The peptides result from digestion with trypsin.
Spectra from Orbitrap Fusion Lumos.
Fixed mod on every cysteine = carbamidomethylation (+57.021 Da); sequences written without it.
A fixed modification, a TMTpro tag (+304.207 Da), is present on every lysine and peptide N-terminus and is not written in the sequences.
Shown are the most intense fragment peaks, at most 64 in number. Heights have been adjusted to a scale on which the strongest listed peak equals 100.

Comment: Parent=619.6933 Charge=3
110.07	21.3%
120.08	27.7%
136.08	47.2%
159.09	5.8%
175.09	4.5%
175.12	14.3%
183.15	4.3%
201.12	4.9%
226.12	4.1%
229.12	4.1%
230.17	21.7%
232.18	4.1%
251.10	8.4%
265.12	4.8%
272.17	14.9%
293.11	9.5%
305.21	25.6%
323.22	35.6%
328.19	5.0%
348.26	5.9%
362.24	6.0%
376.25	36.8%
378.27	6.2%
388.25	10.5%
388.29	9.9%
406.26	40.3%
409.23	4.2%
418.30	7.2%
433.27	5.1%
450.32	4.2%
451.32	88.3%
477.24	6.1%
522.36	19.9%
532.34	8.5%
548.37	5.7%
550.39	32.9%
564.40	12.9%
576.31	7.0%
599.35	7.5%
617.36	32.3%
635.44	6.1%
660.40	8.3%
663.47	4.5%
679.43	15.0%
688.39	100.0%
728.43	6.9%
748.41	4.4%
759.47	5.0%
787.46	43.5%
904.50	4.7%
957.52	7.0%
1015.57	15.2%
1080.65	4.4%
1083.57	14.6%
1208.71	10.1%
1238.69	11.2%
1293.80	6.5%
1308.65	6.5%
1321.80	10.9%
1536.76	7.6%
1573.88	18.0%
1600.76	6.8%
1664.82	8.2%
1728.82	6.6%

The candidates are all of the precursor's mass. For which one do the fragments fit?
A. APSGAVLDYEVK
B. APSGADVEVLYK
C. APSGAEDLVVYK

Which one? A, APSGAVLDYEVK. b and y ions with a match: 9 for A, 4 for B and 4 for C.

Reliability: 0.99
Identified fragments: 688.39: b5+, 451.32: y1+, 136.08: Imm-Y, 787.46: b6+, 376.25: b1+, 550.39: y2+, 617.36: b4+, 305.21: cleaved tag, 1015.57: b8+, 679.43: y3+, 293.11: internal-YE, 532.34: a3+, 660.40: a5+, 599.35: b4-H2O+, 957.52: y5+, 348.26: a1+, 328.19: internal-VLD, 759.47: a6+, 201.12: internal-LD-CO, 265.12: internal-YE-CO, 229.12: internal-LD